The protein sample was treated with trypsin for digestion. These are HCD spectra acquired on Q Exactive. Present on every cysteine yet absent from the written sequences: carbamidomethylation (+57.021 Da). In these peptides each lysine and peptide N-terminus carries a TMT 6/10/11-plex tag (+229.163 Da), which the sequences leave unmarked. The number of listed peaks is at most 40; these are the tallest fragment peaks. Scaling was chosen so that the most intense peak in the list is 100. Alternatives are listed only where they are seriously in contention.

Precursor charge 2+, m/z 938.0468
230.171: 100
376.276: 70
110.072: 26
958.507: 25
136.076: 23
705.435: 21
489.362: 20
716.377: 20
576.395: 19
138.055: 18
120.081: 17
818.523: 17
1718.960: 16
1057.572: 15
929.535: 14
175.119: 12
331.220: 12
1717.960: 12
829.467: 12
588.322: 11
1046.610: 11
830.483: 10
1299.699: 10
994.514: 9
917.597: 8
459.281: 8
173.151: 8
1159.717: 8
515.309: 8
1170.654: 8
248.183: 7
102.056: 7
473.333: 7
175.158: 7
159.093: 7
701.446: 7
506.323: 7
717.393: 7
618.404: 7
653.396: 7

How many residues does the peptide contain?
12 residues in total.

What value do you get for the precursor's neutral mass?
1874.079 Da [(m/z − 1.00728) × 2].

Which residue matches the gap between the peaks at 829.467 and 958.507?
It works out to 129.040, which fits glutamate (E) (residue mass 129.043).

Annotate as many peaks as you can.
  102.056 immonium E
  230.171 cleaved tag
  331.220 b1
  376.276 y1
  459.281 b2
  489.362 y2
  515.309 y7-NH3++
  576.395 y3
  588.322 b3
  705.435 y4
  716.377 b4
  818.523 y5
  829.467 b5
  917.597 y6
  929.535 parent-NH3++
  958.507 b6
  1046.610 y7
  1057.572 b7
  1159.717 y8
  1170.654 b8
  1299.699 b9

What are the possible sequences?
{"TQEQLEVLESLK": 0.99}